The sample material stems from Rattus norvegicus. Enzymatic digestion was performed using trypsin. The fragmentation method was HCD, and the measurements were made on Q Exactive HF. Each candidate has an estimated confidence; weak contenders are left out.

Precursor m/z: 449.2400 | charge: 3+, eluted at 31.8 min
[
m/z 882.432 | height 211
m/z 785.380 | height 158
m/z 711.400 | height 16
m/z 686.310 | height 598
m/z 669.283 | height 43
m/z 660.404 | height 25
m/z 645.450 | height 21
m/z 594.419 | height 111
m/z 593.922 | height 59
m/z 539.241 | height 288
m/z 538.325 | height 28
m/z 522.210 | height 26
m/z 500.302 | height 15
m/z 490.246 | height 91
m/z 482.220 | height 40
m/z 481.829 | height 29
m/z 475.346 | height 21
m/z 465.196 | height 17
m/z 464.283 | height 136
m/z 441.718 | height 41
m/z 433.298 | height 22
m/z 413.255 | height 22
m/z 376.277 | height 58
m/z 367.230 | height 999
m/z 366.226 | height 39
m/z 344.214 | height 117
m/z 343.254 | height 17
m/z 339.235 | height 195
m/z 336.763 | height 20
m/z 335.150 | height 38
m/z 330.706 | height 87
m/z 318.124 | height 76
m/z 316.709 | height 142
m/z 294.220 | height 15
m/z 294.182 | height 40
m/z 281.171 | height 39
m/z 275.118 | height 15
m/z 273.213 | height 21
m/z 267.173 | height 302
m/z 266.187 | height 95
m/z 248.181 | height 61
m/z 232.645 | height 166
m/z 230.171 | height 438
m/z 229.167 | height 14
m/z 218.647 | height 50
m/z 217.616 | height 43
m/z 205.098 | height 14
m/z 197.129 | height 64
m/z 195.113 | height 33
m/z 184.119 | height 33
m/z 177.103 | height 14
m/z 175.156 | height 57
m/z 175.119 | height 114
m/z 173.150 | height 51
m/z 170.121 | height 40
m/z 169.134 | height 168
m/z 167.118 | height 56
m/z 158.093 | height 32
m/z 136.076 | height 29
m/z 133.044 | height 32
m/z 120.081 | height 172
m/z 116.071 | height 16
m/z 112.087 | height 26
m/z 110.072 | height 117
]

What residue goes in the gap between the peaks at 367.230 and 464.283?
The spacing of 97.053 matches proline (P), whose residue mass is 97.053.

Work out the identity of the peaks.
175.119 = y1, 335.150 = y2, 482.220 = y3, 539.241 = y4, 686.310 = y5, 785.380 = y6, 882.432 = y7, 441.718 = y7^2+, 490.246 = y8^2+, 367.230 = b1, 184.119 = b1^2+, 464.283 = b2, 232.645 = b2^2+, 281.171 = b3^2+, 660.404 = b4, 330.706 = b4^2+, 158.093 = y1-17, 318.124 = y2-17, 465.196 = y3-17, 522.210 = y4-17, 669.283 = y5-17, 339.235 = a1, 167.118 = int. PP-28, 169.134 = int. PV-28, 177.103 = int. FG-28, 195.113 = int. PP, 197.129 = int. PV, 205.098 = int. FG, 294.182 = int. PPV, 110.072 = imm(H), 112.087 = imm(R-17), 120.081 = imm(F), 133.044 = imm(C(cam)), 230.171 = tag ion

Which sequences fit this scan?
1. (+229.16)-HPPVFGFC(+57.02)R 99%

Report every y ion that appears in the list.
y1, y2, y3, y4, y5, y6, y7 and y8.

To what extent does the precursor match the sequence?
Calculated m/z 449.2394 implies an error of +1.3 ppm.

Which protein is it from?
Histidine-rich glycoprotein (Hrgl1, A6JS41), residues 220 to 228; the same sequence is also encoded elsewhere (other genes: 1).